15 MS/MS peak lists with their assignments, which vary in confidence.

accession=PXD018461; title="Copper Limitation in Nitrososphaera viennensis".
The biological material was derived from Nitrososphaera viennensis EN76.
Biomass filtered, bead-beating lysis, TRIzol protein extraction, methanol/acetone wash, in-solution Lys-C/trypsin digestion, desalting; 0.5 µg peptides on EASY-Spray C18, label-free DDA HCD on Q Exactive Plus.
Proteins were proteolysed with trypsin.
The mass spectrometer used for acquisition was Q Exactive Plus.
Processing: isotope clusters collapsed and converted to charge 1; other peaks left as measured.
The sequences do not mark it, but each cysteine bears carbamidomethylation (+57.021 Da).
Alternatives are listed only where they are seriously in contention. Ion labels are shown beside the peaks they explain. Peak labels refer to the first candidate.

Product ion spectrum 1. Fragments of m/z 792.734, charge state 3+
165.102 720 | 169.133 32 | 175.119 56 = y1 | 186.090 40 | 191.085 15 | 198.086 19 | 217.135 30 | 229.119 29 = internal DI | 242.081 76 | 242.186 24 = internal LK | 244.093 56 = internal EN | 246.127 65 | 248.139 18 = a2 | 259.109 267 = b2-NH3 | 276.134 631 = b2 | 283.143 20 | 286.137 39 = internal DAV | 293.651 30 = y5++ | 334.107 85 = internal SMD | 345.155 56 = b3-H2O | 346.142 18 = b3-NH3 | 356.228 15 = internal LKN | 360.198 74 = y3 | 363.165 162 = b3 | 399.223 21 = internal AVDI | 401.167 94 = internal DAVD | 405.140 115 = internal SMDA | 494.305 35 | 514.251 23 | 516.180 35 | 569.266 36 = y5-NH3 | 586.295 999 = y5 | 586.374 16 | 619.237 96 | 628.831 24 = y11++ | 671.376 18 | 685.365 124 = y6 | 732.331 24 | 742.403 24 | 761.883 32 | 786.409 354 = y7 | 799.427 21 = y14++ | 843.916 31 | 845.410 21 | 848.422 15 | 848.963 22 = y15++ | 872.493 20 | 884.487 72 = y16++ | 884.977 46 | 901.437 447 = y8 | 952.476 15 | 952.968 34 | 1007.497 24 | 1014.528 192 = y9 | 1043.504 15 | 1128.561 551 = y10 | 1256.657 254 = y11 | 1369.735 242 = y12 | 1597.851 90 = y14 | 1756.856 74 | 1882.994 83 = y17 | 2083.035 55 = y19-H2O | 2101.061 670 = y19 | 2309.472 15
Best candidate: FQSMDAVDILKNIDTVPENAR (prob. 0.99)
Matched intensity: 79% | Bonds covered: 16 of 20 | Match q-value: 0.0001 | Residues whose order the peaks leave open: F1-Q2, D8-I9, P17-E18, N19-A20

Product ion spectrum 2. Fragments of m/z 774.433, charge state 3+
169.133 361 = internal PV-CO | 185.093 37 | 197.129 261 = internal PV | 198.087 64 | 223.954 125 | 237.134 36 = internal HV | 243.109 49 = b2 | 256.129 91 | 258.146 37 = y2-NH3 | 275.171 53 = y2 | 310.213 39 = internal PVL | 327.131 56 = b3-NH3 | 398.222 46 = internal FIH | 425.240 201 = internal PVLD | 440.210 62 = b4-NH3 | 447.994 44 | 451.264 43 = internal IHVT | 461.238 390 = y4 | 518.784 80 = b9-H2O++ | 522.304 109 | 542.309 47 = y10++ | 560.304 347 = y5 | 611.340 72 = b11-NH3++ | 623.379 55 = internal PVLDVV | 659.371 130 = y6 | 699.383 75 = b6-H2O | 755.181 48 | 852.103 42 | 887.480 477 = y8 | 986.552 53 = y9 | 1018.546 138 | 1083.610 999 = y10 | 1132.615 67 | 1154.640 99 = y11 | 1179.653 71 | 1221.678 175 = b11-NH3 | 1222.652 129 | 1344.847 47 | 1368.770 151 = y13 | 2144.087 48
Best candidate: QNTLFIHVTLAPVLDVVGEQK (prob. 0.99)
Matched intensity: 81% | Bonds covered: 10 of 20 | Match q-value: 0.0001 | Residues whose order the peaks leave open: Q1-N2, T3-V8, T9-L10, L14-D15, G18-E19, Q20-K21

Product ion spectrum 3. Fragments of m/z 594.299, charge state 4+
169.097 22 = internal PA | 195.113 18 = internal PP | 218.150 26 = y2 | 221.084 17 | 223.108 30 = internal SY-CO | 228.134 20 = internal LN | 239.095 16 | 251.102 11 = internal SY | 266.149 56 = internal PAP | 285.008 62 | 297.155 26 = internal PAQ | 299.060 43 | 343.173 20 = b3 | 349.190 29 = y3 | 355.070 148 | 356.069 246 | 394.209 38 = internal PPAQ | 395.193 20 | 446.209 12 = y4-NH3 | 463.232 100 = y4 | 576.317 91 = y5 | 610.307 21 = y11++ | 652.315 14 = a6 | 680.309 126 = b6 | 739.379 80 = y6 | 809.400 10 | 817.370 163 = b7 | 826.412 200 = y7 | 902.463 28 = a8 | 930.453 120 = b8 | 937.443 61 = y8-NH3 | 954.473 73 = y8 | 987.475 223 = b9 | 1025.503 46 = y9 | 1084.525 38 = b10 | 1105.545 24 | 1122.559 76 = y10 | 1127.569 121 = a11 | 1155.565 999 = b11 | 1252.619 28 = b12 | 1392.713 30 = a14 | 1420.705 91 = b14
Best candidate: RADEAHHIGPAPPAQSYLNMAK (prob. 0.99)
Matched intensity: 84% | Bonds covered: 16 of 21 | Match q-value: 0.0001 | Residues whose order the peaks leave open: R1-D3, E4-H6, A21-K22

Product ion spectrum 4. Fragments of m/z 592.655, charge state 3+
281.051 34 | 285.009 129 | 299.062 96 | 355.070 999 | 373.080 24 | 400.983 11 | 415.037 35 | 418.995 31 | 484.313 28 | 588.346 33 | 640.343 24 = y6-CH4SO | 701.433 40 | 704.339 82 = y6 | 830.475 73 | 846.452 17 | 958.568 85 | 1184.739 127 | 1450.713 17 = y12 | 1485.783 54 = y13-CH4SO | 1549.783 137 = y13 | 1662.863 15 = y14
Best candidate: ILVIDRNTFPQQGM(ox)K (prob. 0.90)
Matched intensity: 16% | Bonds covered: 4 of 14 | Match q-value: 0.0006 | Residues whose order the peaks leave open: I4-F9, P10-K15

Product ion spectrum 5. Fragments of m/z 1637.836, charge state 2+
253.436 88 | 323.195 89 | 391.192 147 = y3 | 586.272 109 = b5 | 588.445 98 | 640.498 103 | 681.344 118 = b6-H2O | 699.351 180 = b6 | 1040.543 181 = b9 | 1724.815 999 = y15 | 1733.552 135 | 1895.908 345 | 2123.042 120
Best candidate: ELDDILLLDIVQGLPQGEAMDINHQLSER (prob. 0.60); or something else (prob. 0.40)

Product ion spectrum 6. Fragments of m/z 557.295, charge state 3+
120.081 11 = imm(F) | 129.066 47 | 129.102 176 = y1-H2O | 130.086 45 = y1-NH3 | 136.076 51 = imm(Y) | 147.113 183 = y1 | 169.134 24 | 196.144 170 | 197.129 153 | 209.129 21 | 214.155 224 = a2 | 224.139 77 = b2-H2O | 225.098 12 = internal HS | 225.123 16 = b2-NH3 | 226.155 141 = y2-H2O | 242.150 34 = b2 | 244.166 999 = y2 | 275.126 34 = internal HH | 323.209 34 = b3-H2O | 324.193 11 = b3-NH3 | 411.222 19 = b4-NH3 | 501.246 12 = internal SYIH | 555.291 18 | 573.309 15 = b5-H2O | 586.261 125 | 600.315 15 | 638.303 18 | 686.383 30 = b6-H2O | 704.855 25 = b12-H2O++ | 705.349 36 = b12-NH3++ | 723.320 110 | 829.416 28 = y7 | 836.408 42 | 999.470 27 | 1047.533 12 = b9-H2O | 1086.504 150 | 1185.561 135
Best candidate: QIVSYIHHSFVDPK (prob. 0.90)
Matched intensity: 68% | Bonds covered: 4 of 13 | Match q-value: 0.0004 | Residues whose order the peaks leave open: Q1-I2, V3-H7, H8-D12

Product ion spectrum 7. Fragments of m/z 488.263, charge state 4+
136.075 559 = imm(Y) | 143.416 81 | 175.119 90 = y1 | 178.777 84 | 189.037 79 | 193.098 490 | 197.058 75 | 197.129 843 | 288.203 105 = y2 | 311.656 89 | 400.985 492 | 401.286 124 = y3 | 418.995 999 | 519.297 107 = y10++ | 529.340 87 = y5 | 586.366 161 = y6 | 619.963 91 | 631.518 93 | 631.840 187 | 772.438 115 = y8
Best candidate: QIGYNLSHHKDAGGAIIR (prob. 0.90)
Matched intensity: 27% | Bonds covered: 7 of 17 | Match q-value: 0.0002 | Residues whose order the peaks leave open: Q1-H8, H9-K10, D11-A12, G14-A15

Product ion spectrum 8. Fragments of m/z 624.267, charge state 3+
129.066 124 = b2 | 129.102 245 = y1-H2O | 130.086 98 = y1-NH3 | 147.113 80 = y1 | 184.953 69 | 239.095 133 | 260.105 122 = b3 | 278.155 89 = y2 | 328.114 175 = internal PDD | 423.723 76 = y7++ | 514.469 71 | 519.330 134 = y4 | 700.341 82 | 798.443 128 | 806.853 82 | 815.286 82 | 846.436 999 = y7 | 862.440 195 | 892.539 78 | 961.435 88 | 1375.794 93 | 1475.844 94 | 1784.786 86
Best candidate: AGMTGM(ox)DDTEPDDIKMK (prob. 0.85); or AGM(ox)TGMDDTEPDDIKMK (prob. 0.05)
The peaks do not settle the modification site.
Matched intensity: 63% | Bonds covered: 6 of 16 | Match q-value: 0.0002 | Residues whose order the peaks leave open: A1-G2, T4-E10, P11-D13, I14-K15

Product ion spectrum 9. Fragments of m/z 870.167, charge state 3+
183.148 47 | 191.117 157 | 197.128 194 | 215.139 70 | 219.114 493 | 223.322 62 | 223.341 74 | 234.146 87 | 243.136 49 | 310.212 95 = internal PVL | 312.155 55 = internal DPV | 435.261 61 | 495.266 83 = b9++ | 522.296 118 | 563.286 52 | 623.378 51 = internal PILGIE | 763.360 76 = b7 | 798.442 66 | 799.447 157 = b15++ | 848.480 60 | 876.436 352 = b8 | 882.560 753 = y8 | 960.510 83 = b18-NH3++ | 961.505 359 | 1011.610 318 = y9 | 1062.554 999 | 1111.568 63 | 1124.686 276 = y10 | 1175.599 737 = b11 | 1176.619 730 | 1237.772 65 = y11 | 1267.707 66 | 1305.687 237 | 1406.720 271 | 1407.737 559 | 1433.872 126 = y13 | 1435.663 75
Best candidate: RAMLGSM(ox)LIADPVLLEPILGIEIK (prob. 0.50); or RAM(ox)LGSMLIADPVLLEPILGIEIK (prob. 0.40)
The peaks do not settle the modification site.

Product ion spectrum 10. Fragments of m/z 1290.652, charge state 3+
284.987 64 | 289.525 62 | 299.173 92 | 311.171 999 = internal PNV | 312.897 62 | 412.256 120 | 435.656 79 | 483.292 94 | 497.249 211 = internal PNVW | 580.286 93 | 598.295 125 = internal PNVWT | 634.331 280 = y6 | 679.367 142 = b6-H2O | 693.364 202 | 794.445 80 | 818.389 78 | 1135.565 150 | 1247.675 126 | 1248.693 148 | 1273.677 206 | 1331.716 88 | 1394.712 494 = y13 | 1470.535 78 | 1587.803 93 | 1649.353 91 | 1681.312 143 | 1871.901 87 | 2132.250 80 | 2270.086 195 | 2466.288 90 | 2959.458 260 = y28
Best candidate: SIPNVWTIGSSFALQPTEAYAIEPFATTKDGM(ox)GVVR (prob. 0.55); or something else (prob. 0.45)

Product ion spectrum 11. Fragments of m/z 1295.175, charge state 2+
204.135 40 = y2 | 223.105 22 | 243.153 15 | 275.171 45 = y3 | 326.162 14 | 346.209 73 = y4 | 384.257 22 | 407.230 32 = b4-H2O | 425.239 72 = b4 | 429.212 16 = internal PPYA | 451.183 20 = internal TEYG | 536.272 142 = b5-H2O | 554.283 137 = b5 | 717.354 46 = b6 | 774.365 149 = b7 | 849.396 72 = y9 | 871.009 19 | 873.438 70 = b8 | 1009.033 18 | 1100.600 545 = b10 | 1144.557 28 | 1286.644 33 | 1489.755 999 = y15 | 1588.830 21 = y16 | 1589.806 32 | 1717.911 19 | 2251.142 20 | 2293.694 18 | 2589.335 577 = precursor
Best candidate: (pyro)-QVLTEYGVKVPPYALVTSEADAAGK (prob. 0.90)
Matched intensity: 92% | Bonds covered: 11 of 24 | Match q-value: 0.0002 | Residues whose order the peaks leave open: Q1-T4, P11-V16, T17-D21, G24-K25

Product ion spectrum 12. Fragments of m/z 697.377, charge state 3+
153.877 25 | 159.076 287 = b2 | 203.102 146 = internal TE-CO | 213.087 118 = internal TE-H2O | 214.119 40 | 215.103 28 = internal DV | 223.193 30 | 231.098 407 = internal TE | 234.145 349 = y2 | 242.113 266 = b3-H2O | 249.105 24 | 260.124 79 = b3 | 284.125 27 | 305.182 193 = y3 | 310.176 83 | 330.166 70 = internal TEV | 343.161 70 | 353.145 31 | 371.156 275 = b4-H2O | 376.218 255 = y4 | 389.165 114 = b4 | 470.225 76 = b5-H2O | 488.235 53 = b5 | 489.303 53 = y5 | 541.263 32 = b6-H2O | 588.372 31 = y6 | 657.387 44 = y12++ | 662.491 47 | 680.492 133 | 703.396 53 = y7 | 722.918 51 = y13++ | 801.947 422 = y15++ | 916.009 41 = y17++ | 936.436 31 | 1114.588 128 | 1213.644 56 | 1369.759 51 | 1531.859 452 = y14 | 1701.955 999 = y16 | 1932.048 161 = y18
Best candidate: SATEVASMILRIDDVIAASK (prob. 0.99)
Matched intensity: 87% | Bonds covered: 13 of 19 | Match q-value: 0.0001 | Residues whose order the peaks leave open: S1-A2, I9-D13, S19-K20

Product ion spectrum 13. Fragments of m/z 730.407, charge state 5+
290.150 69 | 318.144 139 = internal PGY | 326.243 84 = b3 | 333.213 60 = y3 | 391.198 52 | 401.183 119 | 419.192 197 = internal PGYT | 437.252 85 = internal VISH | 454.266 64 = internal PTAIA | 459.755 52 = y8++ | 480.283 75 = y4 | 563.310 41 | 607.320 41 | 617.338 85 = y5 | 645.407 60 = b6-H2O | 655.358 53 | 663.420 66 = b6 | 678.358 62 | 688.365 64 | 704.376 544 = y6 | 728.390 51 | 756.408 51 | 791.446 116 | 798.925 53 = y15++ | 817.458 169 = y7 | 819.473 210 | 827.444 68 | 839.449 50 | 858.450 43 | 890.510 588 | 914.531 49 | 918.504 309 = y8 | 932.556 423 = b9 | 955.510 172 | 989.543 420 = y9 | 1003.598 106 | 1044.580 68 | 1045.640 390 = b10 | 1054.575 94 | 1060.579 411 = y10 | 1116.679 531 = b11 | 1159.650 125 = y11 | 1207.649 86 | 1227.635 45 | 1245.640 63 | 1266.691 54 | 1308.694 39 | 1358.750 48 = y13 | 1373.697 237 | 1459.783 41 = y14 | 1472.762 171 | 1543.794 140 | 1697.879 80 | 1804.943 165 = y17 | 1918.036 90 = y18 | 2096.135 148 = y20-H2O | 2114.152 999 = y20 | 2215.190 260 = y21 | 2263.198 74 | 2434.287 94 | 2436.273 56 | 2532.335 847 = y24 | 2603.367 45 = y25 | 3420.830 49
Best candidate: IIVISHPTAIAPGYTPVLHAHTAQVAATISHFVSK (prob. 0.99)
Matched intensity: 68% | Bonds covered: 21 of 34 | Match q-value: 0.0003 | Residues whose order the peaks leave open: I1-V3, I4-H6, P7-A9, P12-Y14, P16-V17, H19-A20, A23-Q24, V33-K35

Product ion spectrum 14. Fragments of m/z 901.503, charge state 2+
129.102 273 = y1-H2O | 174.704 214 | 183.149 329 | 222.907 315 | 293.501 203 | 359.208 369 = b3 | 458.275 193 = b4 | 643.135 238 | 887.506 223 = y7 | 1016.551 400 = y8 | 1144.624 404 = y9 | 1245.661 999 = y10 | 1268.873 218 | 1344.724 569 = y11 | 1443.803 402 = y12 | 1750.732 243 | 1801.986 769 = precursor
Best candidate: KMVVVTQEYPRPVQK (prob. 0.90)
Matched intensity: 72% | Bonds covered: 6 of 14 | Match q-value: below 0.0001 | Residues whose order the peaks leave open: K1-V3, Y9-K15

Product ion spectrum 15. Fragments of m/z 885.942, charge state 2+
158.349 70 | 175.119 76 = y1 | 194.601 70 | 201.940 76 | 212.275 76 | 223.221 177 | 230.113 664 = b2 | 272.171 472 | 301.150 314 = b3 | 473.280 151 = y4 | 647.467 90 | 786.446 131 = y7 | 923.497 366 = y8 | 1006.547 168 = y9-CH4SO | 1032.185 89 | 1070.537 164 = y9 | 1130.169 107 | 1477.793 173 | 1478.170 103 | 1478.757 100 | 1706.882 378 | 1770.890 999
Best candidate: TQATGELM(ox)HAELLANR (prob. 0.90)
Matched intensity: 41% | Bonds covered: 7 of 15 | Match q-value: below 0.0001 | Residues whose order the peaks leave open: T1-Q2, T4-L7, A10-L12, L13-N15